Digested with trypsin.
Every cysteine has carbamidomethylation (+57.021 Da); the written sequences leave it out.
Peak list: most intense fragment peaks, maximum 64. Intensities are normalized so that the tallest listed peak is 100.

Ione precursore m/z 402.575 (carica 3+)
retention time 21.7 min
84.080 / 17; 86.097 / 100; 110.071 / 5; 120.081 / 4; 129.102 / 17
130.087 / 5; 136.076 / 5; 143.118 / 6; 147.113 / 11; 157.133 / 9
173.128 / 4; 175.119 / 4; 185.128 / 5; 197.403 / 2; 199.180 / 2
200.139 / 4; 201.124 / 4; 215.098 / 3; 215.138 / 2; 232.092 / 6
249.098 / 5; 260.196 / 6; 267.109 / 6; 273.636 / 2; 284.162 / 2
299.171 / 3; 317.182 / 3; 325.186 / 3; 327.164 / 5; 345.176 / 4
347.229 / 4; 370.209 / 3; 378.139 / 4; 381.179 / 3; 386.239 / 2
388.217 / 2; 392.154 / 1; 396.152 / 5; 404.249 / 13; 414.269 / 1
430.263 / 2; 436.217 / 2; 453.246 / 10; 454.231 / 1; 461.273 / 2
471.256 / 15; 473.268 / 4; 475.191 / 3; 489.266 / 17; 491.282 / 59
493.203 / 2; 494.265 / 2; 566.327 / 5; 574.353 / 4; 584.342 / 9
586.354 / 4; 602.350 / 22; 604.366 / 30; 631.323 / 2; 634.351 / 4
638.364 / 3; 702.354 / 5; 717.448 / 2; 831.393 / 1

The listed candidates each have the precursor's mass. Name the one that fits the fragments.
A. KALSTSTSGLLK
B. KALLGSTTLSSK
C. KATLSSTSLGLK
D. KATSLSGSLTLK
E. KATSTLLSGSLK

Answer: E
b and y ions matched: 3 for A, 2 for B, 4 for C, 4 for D and 11 for E.

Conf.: 0.99
What each peak is:
immonium K-NH3	84.080
immonium L/I	86.097
y1-H2O	129.102
y1-NH3	130.087
y1	147.113
internal LS-CO	173.128
b2	200.139
internal LS	201.124
internal TL	215.138
internal SGS	232.092
y2	260.196
b3-NH3	284.162
internal LSGS	345.176
y3	347.229
b4-H2O	370.209
y4-H2O	386.239
b4	388.217
y4	404.249
a5	461.273
b5-H2O	471.256
y5-H2O	473.268
b5	489.266
y5	491.282
a6	574.353
b6-H2O	584.342
y6-H2O	586.354
b6	602.350
y6	604.366
y7	717.448